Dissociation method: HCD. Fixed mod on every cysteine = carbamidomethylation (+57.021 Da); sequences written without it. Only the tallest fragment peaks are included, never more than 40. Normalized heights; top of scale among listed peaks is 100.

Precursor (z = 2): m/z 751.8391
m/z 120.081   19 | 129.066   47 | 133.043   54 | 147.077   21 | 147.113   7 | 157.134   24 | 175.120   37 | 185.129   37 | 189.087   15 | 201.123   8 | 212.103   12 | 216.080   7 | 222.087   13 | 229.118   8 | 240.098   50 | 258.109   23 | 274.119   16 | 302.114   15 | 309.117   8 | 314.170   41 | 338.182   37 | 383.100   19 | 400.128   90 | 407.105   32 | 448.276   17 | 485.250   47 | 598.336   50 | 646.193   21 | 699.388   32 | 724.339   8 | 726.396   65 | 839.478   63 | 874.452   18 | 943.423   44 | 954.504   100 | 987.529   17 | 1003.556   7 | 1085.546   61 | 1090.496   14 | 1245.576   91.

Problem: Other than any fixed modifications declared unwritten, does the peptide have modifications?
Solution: None to report.

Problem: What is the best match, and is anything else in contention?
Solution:
1. EQCMDLQLFYR	99%

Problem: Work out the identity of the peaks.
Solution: 175.120 y1; 338.182 y2; 485.250 y3; 598.336 y4; 726.396 y5; 839.478 y6; 954.504 y7; 1085.546 y8; 1245.576 y9; 258.109 b2; 240.098 b2-H2O; 400.128 b3-H2O; 646.193 b5-H2O; 201.123 int. DL-CO; 229.118 int. DL; 407.105 int. CMD; 120.081 immonium F; 133.043 immonium C(cam)

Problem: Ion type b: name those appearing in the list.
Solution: b2.